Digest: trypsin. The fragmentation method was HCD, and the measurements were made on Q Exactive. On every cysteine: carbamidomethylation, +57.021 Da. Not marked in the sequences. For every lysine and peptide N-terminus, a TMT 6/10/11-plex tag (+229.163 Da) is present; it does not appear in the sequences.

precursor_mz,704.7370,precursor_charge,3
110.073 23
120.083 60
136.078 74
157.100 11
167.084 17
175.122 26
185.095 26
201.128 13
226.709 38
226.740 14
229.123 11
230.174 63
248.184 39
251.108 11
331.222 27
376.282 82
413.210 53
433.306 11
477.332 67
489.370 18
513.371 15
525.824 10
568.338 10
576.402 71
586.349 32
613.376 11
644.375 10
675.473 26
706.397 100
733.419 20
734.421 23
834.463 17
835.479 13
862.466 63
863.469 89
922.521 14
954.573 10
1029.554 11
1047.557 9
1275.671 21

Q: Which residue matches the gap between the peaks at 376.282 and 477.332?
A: The residue mass of threonine (T) is 101.048, which matches the gap of 101.050.

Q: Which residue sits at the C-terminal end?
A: K, that is, lysine.

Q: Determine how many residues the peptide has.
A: A total of 15 residues.

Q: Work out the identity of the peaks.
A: 376.28 (y1+) | 477.33 (y2+) | 576.40 (y3+) | 675.47 (y4+) | 331.22 (b1+) | 586.35 (b4+) | 733.42 (b5+) | 862.47 (b6+) | 568.34 (b4-H2O+) | 834.46 (a6+) | 157.10 (int(PS-CO)) | 167.08 (int(PS-H2O)) | 185.10 (int(PS)) | 201.13 (int(SI)) | 229.12 (int(ID)) | 413.21 (int(PSID)) | 120.08 (imm F) | 136.08 (imm Y) | 230.17 (tag ion) | 835.48 (a6+ 13C)

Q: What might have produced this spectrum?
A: TPASFEPSIDYVVTK
Conf.: firm, 99%

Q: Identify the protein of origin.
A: Carbamoyl phosphate synthase arginine-specific large chain, chloroplastic (CARB, Q42601), residues 435 to 449 (other genes whose proteins hold it: 3).